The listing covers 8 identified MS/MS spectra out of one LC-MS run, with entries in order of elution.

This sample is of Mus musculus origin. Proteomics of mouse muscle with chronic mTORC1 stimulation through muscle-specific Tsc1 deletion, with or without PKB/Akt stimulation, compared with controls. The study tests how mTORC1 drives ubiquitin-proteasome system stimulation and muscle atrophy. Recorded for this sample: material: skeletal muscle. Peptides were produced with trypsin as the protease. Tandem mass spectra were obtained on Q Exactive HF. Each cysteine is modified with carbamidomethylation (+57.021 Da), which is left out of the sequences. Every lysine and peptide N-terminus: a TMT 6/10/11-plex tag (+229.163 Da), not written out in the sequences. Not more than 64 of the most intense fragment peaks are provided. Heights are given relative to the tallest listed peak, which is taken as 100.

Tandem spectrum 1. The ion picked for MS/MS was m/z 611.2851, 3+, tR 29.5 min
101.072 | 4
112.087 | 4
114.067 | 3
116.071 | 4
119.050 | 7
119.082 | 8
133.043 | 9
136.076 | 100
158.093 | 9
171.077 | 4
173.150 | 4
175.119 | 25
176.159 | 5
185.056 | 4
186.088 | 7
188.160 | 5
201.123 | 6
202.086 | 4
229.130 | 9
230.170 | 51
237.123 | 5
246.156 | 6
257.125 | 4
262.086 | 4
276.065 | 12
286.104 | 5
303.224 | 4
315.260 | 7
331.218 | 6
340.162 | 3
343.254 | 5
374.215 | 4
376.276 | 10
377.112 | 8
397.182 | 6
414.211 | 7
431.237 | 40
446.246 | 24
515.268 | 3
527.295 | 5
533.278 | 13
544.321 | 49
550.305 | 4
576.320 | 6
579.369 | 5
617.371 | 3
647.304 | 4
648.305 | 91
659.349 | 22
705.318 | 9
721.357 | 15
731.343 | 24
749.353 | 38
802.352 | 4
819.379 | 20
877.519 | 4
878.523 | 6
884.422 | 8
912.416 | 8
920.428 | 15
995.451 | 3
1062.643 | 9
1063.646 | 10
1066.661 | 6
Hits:
#1 TDSDTYTCDIGQAR	0.99
Modified residues: only the fixed ones
Precursor neutral mass: 1830.833 Da
Peak labels: 101.072 immonium Q; 112.087 immonium R-NH3; 133.043 immonium C(cam); 136.076 immonium Y; 158.093 y1-NH3; 175.119 y1; 186.088 int. GQ; 229.130 y2-NH3; 230.170 whole tag; 246.156 y2; 257.125 int. GQA; 262.086 int. TC; 276.065 int. CD; 303.224 a1; 331.218 b1; 374.215 y3; 377.112 int. TCD; 414.211 y4-NH3; 431.237 y4; 446.246 b2; 515.268 b3-H2O; 527.295 y5-NH3; 533.278 b3; 544.321 y5; 648.305 b4; 659.349 y6; 721.357 a5; 731.343 b5-H2O; 749.353 b5; 802.352 y7-NH3; 819.379 y7; 884.422 a6; 912.416 b6; 920.428 y8; 995.451 b7-H2O

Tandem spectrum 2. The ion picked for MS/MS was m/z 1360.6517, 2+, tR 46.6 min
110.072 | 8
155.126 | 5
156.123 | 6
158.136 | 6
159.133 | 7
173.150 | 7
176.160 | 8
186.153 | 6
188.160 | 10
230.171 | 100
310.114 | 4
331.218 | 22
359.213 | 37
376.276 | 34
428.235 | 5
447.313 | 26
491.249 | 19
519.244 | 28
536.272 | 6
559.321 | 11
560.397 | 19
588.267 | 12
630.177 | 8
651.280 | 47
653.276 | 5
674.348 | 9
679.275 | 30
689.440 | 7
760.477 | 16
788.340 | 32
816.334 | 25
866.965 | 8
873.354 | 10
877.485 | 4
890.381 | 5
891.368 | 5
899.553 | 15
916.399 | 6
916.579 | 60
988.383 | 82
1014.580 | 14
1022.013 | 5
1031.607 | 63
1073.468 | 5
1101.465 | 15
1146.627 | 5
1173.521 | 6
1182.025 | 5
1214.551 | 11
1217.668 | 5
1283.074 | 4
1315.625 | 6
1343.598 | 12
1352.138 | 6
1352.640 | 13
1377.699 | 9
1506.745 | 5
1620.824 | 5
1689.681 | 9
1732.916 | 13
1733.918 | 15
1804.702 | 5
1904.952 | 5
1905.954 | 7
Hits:
#1 ECCHGDLLECADDRAELAK	0.99
Modified residues: only the fixed ones
Precursor neutral mass: 2719.289 Da
Peak labels: 110.072 immonium H; 230.171 whole tag; 310.114 int. HGD; 331.218 a1; 359.213 b1; 376.276 y1; 447.313 y2; 491.249 a2; 519.244 b2; 560.397 y3; 651.280 a3; 679.275 b3; 689.440 y4; 760.477 y5; 788.340 a4; 816.334 b4; 866.965 y13++; 873.354 b5; 899.553 y6-NH3; 916.579 y6; 988.383 b6; 1014.580 y7-NH3; 1031.607 y7; 1073.468 a7; 1101.465 b7; 1146.627 y8; 1214.551 b8; 1217.668 y9; 1343.598 b9; 1352.138 precursor-NH3++; 1352.640 precursor-NH3++ M+1; 1377.699 y10; 1506.745 y11; 1689.681 b12; 1732.916 y13; 1733.918 y13 M+1; 1804.702 b13; 1904.952 y15; 1905.954 y15 M+1

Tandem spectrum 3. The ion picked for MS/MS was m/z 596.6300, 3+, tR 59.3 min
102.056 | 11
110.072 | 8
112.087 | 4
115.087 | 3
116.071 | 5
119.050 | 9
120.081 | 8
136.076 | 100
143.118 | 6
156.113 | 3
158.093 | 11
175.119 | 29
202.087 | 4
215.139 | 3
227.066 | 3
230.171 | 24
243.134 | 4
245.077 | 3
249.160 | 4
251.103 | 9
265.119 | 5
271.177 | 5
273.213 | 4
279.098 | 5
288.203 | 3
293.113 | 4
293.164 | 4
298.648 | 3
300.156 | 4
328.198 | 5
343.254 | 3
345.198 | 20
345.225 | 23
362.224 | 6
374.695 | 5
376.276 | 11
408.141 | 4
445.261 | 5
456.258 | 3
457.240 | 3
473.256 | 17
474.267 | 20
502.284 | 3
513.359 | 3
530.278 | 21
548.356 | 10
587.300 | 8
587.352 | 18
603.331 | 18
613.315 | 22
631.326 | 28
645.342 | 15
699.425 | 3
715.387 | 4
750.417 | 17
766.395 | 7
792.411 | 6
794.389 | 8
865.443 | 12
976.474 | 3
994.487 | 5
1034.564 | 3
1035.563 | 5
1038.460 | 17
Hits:
#1 DQGTYEDYLEGLR	0.99
Modified residues: only the fixed ones
Precursor neutral mass: 1786.868 Da
Peak labels: 102.056 immonium E; 112.087 immonium R-NH3; 136.076 immonium Y; 158.093 y1-NH3; 175.119 y1; 215.139 int. LE-CO; 227.066 int. ED-H2O; 230.171 whole tag; 243.134 int. LE; 245.077 int. ED; 251.103 int. DY-CO; 265.119 int. TY; 271.177 y2-NH3; 279.098 int. DY; 288.203 y2; 293.113 int. YE; 300.156 int. LEG; 328.198 y3-NH3; 345.198 b1; 345.225 y3; 408.141 int. YED; 445.261 a2; 456.258 y4-H2O; 457.240 y4-NH3; 473.256 b2; 474.267 y4; 502.284 a3; 530.278 b3; 587.352 y5; 603.331 a4; 613.315 b4-H2O; 631.326 b4; 750.417 y6; 766.395 a5; 794.389 b5; 865.443 y7; 976.474 y8-H2O; 994.487 y8; 1038.460 b7

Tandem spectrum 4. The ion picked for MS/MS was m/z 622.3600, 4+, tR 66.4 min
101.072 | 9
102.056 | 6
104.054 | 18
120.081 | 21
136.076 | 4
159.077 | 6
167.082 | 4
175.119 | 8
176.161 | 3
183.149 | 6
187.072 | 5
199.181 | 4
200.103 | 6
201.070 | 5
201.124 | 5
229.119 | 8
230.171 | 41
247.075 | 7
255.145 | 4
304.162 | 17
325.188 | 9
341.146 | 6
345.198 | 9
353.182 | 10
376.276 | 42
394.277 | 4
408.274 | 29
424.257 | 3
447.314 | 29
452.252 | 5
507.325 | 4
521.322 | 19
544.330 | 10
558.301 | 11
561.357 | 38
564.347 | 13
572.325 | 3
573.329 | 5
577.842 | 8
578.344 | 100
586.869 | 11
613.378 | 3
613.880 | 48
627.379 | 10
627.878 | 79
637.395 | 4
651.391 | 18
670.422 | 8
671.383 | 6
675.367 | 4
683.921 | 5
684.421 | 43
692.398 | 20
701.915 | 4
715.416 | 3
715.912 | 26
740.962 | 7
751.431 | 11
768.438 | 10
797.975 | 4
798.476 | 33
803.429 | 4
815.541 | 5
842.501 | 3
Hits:
#1 DLKPENVLLDAQMNAK	0.90
Modified residues: only the fixed ones
Precursor neutral mass: 2485.411 Da
Peak labels: 101.072 immonium Q; 102.056 immonium E; 104.054 immonium M; 159.077 int. DA-CO; 187.072 int. DA; 200.103 int. AQ; 201.124 int. LD-CO; 229.119 int. LD; 230.171 whole tag; 341.146 int. PEN; 345.198 b1; 376.276 y1; 408.274 b3++; 447.314 y2; 521.322 b5++; 544.330 y3-NH3; 561.357 y3; 578.344 b6++; 627.878 b7++; 675.367 y4-NH3; 684.421 b8++; 692.398 y4; 740.962 b9++; 798.476 b10++; 803.429 y5-NH3; 815.541 b3

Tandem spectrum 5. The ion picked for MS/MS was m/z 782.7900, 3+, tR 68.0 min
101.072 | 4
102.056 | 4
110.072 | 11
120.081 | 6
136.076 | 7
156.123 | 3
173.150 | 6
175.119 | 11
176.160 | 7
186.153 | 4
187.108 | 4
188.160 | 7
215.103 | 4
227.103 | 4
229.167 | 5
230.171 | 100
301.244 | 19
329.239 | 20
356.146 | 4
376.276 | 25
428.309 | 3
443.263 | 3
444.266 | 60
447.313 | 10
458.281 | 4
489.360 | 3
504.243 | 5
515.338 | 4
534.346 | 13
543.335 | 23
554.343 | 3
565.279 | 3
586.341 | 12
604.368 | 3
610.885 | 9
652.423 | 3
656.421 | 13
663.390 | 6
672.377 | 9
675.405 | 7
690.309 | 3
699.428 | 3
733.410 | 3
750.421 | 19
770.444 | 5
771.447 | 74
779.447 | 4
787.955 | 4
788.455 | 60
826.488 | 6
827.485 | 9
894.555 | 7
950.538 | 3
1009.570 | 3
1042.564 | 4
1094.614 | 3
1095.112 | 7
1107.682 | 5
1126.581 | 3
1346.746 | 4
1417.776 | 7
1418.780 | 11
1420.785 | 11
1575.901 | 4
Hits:
#1 VDVLDPEELKSESAK	0.99
Modified residues: only the fixed ones
Precursor neutral mass: 2345.348 Da
Peak labels: 102.056 immonium E; 187.108 int. DV-CO; 215.103 int. DV; 227.103 int. PE; 230.171 whole tag; 301.244 a1; 329.239 b1; 356.146 int. PEE; 376.276 y1; 444.266 b2; 447.313 y2; 515.338 a3; 534.346 y3; 543.335 b3; 554.343 y6++; 610.885 y7++; 656.421 b4; 663.390 y4; 675.405 y8++; 750.421 y5; 771.447 b5; 779.447 y10-H2O++; 788.455 y10++; 826.488 int. PEELK; 1107.682 y6; 1126.581 b8; 1575.901 y10

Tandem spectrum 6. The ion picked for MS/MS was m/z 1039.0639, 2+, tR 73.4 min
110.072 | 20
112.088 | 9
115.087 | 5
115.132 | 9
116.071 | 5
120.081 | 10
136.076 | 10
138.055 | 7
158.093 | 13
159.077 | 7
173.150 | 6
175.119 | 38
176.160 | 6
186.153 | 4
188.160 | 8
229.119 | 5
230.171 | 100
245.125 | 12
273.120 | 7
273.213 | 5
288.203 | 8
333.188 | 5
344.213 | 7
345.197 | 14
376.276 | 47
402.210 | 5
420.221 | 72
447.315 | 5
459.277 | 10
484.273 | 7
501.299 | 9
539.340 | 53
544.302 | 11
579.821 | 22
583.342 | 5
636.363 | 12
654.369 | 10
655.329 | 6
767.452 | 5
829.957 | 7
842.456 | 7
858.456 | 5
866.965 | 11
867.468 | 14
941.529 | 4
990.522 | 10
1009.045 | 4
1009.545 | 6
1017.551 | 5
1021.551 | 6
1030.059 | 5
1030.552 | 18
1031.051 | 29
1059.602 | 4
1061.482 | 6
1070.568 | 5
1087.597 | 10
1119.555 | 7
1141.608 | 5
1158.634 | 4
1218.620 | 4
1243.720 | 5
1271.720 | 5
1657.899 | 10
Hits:
#1 DRVTSAVEALLSADSASR	0.99
Modified residues: only the fixed ones
Precursor neutral mass: 2076.113 Da
Peak labels: 112.088 immonium R-NH3; 158.093 y1-NH3; 159.077 int. SA; 175.119 y1; 229.119 int. VE; 230.171 whole tag; 245.125 y2-NH3; 333.188 y3; 345.197 b1; 402.210 y4-H2O; 420.221 y4; 484.273 b2-NH3; 501.299 b2; 579.821 b9++; 583.342 b3-NH3; 636.363 b10++; 842.456 b6-NH3; 858.456 y17-NH3++; 866.965 y17++; 867.468 y17++ M+1; 941.529 b7-NH3; 990.522 y10; 1030.059 precursor-H2O++; 1030.552 precursor-NH3++; 1031.051 precursor-NH3++ M+1; 1059.602 a8; 1070.568 b8-NH3; 1087.597 b8; 1141.608 b9-NH3; 1158.634 b9; 1243.720 a10; 1271.720 b10; 1657.899 b14

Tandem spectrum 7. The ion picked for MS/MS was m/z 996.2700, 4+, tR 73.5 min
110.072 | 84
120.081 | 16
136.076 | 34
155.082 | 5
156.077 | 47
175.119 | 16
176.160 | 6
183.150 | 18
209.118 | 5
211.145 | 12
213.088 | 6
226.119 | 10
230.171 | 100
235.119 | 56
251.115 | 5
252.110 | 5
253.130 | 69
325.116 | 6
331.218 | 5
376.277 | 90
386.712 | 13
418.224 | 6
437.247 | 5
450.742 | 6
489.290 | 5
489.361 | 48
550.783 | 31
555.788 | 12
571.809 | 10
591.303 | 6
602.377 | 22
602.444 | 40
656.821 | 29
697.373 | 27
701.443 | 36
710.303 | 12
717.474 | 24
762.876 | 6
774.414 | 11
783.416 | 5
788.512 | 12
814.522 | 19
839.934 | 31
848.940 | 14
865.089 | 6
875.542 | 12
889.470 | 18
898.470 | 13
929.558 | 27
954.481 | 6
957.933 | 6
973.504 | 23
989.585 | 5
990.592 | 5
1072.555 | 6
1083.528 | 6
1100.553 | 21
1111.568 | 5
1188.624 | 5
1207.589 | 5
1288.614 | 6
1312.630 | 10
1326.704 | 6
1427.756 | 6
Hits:
#1 QREEQAEPDGTEDADKSAYLMGLNSADLLK	0.90
Modified residues: only the fixed ones
Precursor neutral mass: 3981.051 Da
Peak labels: 136.076 immonium Y; 230.171 whole tag; 376.277 y1; 386.712 b4++; 450.742 b5++; 489.361 y2; 550.783 b7++; 602.444 y3; 656.821 b9++; 717.474 y4; 788.512 y5; 875.542 y6; 954.481 b6-NH3; 989.585 y7; 990.592 y7 M+1; 1072.555 a7; 1083.528 b7-NH3; 1100.553 b7; 1312.630 b9; 1326.704 y21-H2O++

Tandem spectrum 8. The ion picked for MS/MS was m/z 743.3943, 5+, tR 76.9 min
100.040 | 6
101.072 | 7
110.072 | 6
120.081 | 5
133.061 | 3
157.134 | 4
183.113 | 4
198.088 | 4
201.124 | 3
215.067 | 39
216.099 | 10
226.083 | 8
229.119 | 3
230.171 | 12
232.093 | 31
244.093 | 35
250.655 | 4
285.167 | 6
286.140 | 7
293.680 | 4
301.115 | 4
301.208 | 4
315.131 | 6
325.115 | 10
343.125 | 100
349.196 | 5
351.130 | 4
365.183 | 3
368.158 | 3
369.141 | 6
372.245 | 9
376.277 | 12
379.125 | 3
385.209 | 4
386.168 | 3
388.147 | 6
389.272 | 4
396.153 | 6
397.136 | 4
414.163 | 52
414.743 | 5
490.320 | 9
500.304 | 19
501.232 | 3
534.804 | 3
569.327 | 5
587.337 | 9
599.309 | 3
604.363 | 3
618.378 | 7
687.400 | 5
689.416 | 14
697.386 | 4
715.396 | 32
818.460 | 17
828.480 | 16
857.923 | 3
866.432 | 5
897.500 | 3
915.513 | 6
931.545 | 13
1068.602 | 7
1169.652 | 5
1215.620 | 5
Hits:
#1 AAQSQLSQGDLVVAIDGVNTDTMTHLEAQNK	0.99
Modified residues: only the fixed ones
Precursor neutral mass: 3711.935 Da
Peak labels: 101.072 immonium Q; 110.072 immonium H; 230.171 whole tag; 286.140 int. GDL; 301.115 int. QGD; 301.208 b1; 372.245 b2; 376.277 y1; 385.209 int. GDLV; 386.168 int. DGVN; 388.147 int. SQGD; 490.320 y2; 500.304 b3; 534.804 y7++; 569.327 b4-H2O; 587.337 b4; 618.378 y3; 687.400 a5; 689.416 y4; 697.386 b5-H2O; 715.396 b5; 818.460 y5; 828.480 b6; 857.923 y13-NH3++; 866.432 y13++; 897.500 b7-H2O; 915.513 b7; 931.545 y6; 1068.602 y7; 1169.652 y8; 1215.620 b10